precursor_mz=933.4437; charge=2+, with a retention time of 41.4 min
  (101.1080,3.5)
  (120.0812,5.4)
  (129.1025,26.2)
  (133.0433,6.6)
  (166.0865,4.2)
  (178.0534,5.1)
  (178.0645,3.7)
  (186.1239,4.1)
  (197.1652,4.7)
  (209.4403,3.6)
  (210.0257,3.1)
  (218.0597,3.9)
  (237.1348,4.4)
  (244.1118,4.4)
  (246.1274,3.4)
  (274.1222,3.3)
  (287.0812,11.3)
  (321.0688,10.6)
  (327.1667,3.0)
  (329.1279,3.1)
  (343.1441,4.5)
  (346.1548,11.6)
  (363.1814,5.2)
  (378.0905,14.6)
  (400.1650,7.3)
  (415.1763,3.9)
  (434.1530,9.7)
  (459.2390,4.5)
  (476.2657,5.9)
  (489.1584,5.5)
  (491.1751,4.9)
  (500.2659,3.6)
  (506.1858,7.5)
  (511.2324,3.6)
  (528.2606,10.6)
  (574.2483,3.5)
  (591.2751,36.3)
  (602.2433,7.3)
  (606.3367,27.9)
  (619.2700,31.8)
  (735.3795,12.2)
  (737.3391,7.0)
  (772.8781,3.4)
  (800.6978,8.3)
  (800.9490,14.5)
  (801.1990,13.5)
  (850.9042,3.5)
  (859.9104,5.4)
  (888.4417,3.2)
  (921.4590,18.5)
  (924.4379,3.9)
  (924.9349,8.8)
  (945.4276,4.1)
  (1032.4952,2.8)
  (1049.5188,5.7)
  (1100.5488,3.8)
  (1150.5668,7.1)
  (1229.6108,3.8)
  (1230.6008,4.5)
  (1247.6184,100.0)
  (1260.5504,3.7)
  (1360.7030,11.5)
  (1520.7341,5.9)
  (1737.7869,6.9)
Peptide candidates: {"KGC(cam)C(cam)LPTQWEGRVGAF": 0.99}
Modifications: carbamidomethylation on C3 and carbamidomethylation on C4; Calculated mass: 1864.8713 Da; Precursor error: +0.9 ppm; Cleavages seen: 12 of 15; Observed mass: 1864.873 Da; Termini: one end was not made by the enzyme; Stretches of unproven order: G11-R12, V13-A15
Fragment matches: 101.1080 -> a1; 120.0812 -> F immonium; 133.0433 -> C(cam) immonium; 166.0865 -> y1; 186.1239 -> b2; 218.0597 -> int GC(cam); 246.1274 -> int C(cam)L-28; 274.1222 -> int C(cam)L; 321.0688 -> int C(cam)C(cam); 327.1667 -> int PTQ; 329.1279 -> b3-17; 346.1548 -> b3; 378.0905 -> int GC(cam)C(cam); 434.1530 -> int C(cam)C(cam)L; 489.1584 -> b4-17; 491.1751 -> int GC(cam)C(cam)L; 506.1858 -> b4; 591.2751 -> a5; 602.2433 -> b5-17; 606.3367 -> y6; 619.2700 -> b5; 735.3795 -> y7; 737.3391 -> b12(2+); 850.9042 -> b15(2+); 921.4590 -> y8; 924.4379 -> prec-18(2+); 924.9349 -> prec-17(2+); 945.4276 -> b8; 1032.4952 -> y9-17; 1049.5188 -> y9; 1150.5668 -> y10; 1229.6108 -> y11-18; 1230.6008 -> y11-17; 1247.6184 -> y11; 1260.5504 -> b10; 1360.7030 -> y12; 1520.7341 -> y13; 1737.7869 -> y15

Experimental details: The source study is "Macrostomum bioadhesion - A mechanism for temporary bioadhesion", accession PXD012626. The sample originates from Macrostomum lignano. Sample details: strain: DV1; material: tail tissue; extract: deglycosylated. Proteolytic enzyme: Lys-N. Instrument = Q Exactive; fragmentation = HCD.